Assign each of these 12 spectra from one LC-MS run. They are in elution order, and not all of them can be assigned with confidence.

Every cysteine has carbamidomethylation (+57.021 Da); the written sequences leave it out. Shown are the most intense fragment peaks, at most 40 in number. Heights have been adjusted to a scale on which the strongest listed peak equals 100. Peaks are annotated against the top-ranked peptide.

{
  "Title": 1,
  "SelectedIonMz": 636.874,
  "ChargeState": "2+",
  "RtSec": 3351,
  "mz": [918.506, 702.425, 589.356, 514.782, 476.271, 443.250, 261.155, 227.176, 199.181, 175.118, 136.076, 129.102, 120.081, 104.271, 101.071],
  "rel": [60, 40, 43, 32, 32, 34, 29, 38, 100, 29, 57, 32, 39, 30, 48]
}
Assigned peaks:
476.27,y4+
589.36,y5+
918.51,y8+
227.18,b2+
129.10,y1-H2O+
514.78,y9-H2O++
199.18,a2+
443.25,int(SEII)
101.07,imm Q
ID: LLQSEIIVETK
Chance of being right: 0.90
Could also be: -

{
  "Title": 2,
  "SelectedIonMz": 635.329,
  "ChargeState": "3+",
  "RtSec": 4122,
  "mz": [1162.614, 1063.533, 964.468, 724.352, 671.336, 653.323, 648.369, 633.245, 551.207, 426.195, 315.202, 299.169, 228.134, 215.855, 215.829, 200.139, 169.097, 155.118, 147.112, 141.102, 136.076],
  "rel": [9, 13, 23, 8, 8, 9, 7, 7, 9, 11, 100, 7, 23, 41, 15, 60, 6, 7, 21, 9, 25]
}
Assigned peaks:
147.11,y1+
315.20,b3+
1063.53,b10+
ID: KSVTIGFDNTFVPM(ox)GFK
Chance of being right: 0.60
Could also be: -

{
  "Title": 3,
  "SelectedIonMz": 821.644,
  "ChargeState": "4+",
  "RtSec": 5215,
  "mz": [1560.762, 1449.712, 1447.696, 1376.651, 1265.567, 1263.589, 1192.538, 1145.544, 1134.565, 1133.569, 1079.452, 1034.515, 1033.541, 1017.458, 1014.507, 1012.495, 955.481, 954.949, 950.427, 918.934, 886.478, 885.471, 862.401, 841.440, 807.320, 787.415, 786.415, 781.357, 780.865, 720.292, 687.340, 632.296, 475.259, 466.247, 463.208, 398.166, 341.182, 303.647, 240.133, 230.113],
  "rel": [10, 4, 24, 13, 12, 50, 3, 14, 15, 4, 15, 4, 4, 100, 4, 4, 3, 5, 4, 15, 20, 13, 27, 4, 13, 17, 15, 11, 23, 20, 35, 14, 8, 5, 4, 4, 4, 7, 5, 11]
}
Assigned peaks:
463.21,y4+
720.29,y6+
807.32,y7+
1017.46,y9+
1145.54,y10+
780.87,y14++
862.40,y15++
918.93,y16++
1263.59,b11+
632.30,b11++
1376.65,b12+
1447.70,b13+
1560.76,b14+
955.48,b17++
230.11,int(TQ)
ID: AISEGYRDLEEIAIYGETQKPISPCGACR
Chance of being right: 0.90
Could also be: -
Probable co-eluting peptide: GAVKVEADANGWETFVVPDSVGGR [z=3] - y5+ 475.26, y7+ 687.34, b9+ 841.44, y9+ 885.47

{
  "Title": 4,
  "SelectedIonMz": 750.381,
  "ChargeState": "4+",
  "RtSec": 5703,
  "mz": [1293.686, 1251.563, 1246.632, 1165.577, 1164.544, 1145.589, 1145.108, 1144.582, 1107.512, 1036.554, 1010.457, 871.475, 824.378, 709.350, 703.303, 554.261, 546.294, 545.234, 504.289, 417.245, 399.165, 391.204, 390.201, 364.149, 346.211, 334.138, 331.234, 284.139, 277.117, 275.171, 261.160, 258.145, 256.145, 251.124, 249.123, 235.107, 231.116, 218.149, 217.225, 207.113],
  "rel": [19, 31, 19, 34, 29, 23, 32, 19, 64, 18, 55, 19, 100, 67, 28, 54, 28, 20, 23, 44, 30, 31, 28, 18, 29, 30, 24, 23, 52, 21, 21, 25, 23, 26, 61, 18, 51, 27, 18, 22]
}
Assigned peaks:
218.15,y2+
331.23,y3+
1036.55,y9+
1165.58,y10+
1293.69,y11+
1144.58,y20++
1246.63,y22++
231.12,b2+
ID: VMFEGFSNFQAFATKKEEYTNVVIAK
Chance of being right: 0.90
Could also be: -

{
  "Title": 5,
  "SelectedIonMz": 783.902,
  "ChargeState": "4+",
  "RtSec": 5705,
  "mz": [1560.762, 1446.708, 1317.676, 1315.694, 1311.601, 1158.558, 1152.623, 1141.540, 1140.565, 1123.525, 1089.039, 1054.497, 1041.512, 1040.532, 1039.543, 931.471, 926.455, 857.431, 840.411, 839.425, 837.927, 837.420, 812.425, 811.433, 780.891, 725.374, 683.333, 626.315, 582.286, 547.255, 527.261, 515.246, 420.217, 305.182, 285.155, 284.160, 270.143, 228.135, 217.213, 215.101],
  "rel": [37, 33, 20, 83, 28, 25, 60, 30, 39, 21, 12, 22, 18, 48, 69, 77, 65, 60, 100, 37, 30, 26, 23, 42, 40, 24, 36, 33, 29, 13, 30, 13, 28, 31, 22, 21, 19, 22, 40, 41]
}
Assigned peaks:
305.18,y3+
582.29,y5+
683.33,y6+
811.43,y7+
926.46,y8+
1039.54,y9+
1152.62,y10+
1315.69,y11+
1446.71,y12+
1560.76,y13+
780.89,y13++
837.42,y14++
931.47,y16++
1089.04,y19++
857.43,b8+
1158.56,b11+
626.32,b6-NH3+
725.37,b7-NH3+
839.43,b8-H2O+
840.41,b8-NH3+
420.22,b8-H2O++
1054.50,b10-NH3+
527.26,b10-H2O++
1140.57,b11-H2O+
1141.54,b11-NH3+
215.10,int(DV)
228.14,int(LN)
837.93,y14++ iso1
ID: QTLKGDVDVDSISTLNMYLLDKTNYTGK
Chance of being right: 0.99
Could also be: -

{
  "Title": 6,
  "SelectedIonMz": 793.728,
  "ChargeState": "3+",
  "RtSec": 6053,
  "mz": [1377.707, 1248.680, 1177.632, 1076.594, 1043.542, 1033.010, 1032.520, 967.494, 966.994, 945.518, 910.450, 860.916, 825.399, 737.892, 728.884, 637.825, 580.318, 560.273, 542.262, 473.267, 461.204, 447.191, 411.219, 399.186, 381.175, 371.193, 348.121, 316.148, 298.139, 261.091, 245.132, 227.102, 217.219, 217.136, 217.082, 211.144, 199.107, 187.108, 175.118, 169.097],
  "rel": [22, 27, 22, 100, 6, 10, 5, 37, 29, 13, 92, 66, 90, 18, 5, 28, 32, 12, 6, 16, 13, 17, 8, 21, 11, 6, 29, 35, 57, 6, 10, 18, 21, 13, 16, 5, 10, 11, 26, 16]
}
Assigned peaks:
175.12,y1+
945.52,y8+
473.27,y8++
580.32,y10++
637.83,y11++
825.40,y14++
860.92,y15++
910.45,y16++
966.99,y17++
1032.52,y18++
187.11,b2+
316.15,b3+
447.19,b4+
560.27,b5+
169.10,b2-H2O+
298.14,b3-H2O+
542.26,b5-H2O+
217.08,int(SE)
217.14,int(MI-CO)
245.13,int(MI)
261.09,int(EM)
348.12,int(SEM)
461.20,int(SEMI)
967.49,y17++ iso1
ID: VSEMIVAPYDDVDALREMAVR
Chance of being right: 0.99
Could also be: -

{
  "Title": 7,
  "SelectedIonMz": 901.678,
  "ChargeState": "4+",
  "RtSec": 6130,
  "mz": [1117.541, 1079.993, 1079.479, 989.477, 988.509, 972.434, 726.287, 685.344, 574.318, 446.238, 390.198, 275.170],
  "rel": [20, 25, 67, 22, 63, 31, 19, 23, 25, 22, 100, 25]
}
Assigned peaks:
275.17,y3+
390.20,y4+
574.32,y6+
988.51,y10+
1117.54,y11+
726.29,b6+
972.43,b17++
1079.48,b19++
685.34,y7-NH3+
446.24,int(ANLF)
ID: HGESEWNKANLFTGWADVDLSEEGTQQAIDAGK
Chance of being right: 0.90
Could also be: -

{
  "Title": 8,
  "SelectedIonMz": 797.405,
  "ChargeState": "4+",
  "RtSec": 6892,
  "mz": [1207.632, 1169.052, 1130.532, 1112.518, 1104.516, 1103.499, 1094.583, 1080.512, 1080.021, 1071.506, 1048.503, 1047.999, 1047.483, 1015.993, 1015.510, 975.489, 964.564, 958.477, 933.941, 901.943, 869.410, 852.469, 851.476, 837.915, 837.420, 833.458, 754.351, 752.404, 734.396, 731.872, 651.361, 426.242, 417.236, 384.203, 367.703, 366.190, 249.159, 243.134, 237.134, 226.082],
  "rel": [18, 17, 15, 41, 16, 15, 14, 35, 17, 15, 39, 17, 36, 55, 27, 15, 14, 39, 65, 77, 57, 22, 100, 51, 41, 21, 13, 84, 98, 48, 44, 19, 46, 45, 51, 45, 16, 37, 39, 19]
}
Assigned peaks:
366.19,y6++
731.87,y12++
933.94,y16++
237.13,b2+
384.20,b3+
651.36,b6+
752.40,b7+
851.48,b8+
426.24,b8++
964.56,b9+
901.94,y16-CH4SO++
734.40,b7-H2O+
367.70,b7-H2O++
833.46,b8-H2O+
417.24,b8-H2O++
243.13,int(LE)
ID: HVFPGLTVLENLEM(ox)GAFLSNNREENLAR
Chance of being right: 0.90
Could also be: -

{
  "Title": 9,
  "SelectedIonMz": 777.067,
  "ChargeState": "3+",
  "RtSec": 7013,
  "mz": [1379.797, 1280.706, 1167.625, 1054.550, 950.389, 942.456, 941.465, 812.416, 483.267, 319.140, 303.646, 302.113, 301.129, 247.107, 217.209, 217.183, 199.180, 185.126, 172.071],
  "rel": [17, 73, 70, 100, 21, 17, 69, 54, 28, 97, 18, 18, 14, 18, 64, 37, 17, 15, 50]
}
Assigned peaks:
483.27,y4+
812.42,y7+
941.47,y8+
1054.55,y9+
1167.63,y10+
1280.71,y11+
1379.80,y12+
172.07,b2+
319.14,b3+
950.39,b10+
301.13,b3-H2O+
302.11,b3-NH3+
ID: NGFVM(ox)GEGAAVLILESLEHAQK
Chance of being right: 0.90
Could also be: -

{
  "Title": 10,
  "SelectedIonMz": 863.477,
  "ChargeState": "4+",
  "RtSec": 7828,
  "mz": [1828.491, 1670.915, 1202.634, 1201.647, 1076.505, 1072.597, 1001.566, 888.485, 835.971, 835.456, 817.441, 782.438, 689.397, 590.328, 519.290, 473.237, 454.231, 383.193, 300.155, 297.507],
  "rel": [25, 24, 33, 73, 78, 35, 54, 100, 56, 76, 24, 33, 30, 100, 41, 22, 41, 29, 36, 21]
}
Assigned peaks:
519.29,y5+
590.33,y6+
689.40,y7+
817.44,y8+
888.49,y9+
1001.57,y10+
1072.60,y11+
1201.65,y12+
835.46,y17++
300.16,b3+
383.19,b4-H2O+
454.23,b5-H2O+
ID: GIETAVATAVDELKAIAQPVSGKEAIAQVAAVSSR
Chance of being right: 0.90
Could also be: -

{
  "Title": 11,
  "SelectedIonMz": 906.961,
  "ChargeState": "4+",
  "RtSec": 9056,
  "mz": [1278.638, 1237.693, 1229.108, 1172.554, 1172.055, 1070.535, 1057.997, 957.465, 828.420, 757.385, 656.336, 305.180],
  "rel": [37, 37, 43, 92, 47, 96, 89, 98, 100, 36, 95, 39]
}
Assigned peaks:
305.18,y3+
656.34,y6+
757.39,y7+
828.42,y8+
957.47,y9+
1070.54,y10+
1058.00,b19++
1172.06,b21++
1172.55,b21++ iso1
ID: FVKVSAERDPEQIDWAADGVEIVLEATGFFASK
Chance of being right: 0.90
Could also be: -

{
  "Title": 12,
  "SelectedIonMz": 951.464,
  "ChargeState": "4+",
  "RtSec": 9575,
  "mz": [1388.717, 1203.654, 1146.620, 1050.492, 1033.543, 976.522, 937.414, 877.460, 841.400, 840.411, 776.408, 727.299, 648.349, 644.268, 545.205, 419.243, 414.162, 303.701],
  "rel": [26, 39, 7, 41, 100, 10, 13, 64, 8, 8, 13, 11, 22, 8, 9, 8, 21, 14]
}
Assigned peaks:
419.24,y3+
648.35,y5+
776.41,y6+
877.46,y7+
976.52,y8+
1033.54,y9+
1146.62,y10+
1203.65,y11+
1388.72,y13+
937.41,b10+
1050.49,b11+
414.16,int(PSDN)
545.21,int(PSDNM)
644.27,int(PSDNMV)
ID: FGMGSEASGLLPSDNMVTIAMSAFGQGIGVTQTQMLR
Chance of being right: 0.90
Could also be: -

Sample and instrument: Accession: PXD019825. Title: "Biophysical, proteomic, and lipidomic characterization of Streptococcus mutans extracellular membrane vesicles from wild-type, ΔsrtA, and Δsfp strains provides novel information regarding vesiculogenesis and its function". The sample material stems from Streptococcus mutans serotype C. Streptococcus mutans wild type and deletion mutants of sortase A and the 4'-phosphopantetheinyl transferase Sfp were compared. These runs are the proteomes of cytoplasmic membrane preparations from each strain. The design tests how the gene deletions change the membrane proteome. Enzyme used for proteolysis: trypsin. Instrument = Q Exactive HF.